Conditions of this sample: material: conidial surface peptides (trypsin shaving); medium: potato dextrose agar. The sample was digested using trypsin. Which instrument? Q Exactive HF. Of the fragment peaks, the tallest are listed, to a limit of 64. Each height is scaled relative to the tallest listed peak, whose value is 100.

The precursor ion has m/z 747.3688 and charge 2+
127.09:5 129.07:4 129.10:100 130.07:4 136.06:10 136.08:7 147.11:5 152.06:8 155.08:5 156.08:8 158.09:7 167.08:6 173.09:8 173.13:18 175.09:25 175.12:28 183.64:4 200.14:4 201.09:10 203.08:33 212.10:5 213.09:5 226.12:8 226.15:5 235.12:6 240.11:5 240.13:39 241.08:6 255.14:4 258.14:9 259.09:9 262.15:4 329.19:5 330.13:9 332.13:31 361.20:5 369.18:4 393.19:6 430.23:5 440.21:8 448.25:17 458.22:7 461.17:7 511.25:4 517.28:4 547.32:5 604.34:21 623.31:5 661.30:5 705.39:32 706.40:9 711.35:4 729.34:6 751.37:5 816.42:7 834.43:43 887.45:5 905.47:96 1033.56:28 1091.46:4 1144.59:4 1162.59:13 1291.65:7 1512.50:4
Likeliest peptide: MAEEKAETGVSVSR
Probability: 0.99
PTMs: none; Chemical formula: C60H104N18O24S; Precursor mass error: +2.6 ppm; Intensity explained: 62%; Observed mass: 1492.723 Da; Order not fixed by the main ion series: M1-A2, S11-V12
Labelled peaks: y9 905.47, y8 834.43, int. EK-18 240.13, b2 203.08, y7 705.39, b3 332.13, y10 1033.56, y1 175.12, a2 175.09, y6 604.34, y4 448.25, int. AE 201.09, int. AEE 330.13, int. EE 259.09, int. EK 258.14, int. AE-28 173.09, b4 461.17, y1-17 158.09, y12 1291.65, int. AEEK 458.22, y8-18 816.42, int. EE-18 241.08, y9-18 887.45, int. KAET 430.23, y5 547.32, y11-18 1144.59, y2 262.15, y10^2 517.28, int. KA 200.14